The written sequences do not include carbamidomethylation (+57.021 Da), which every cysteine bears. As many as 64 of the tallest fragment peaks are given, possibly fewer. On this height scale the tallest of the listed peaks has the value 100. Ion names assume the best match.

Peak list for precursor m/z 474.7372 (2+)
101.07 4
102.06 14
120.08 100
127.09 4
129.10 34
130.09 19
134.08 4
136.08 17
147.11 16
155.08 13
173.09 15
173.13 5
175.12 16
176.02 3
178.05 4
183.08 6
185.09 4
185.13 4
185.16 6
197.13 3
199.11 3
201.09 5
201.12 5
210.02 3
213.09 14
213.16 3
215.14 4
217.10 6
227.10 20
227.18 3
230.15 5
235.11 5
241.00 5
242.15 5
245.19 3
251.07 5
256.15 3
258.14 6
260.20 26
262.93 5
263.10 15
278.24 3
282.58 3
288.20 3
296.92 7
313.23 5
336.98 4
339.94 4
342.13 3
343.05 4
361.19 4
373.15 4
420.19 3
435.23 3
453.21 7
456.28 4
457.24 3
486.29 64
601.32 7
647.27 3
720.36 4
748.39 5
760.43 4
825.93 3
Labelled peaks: a1 at 102.06 | imm. F at 120.08 | y1-H2O at 129.10 | y1-NH3 at 130.09 | y1 at 147.11 | a2 at 173.09 | b2-H2O at 183.08 | internal DP-CO at 185.09 | internal PE-CO at 199.11 | b2 at 201.09 | internal DP at 213.09 | internal PE at 227.10 | internal FD-CO at 235.11 | y2 at 260.20 | internal FD at 263.10 | internal DPE at 342.13 | y4 at 486.29 | y5 at 601.32 | y6 at 748.39
Top hit: EAFDPEIK - 0.98
Formula: C43H65N9O15
Monoisotopic mass: 947.4600 Da
Mass error: -0.2 ppm
Matched intensity: 63%
Bonds covered: 5 of 7
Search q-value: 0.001
Species: Bacillus subtilis
Measured neutral mass: 947.460 Da
Order taken from the database: E1-A2, P5-E6

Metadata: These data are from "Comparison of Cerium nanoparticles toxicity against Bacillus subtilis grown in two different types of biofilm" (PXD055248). The material is from Bacillus subtilis. Experimental condition: strain: NCIB3610. Protein digestion was performed with trypsin. Data were collected on Q Exactive.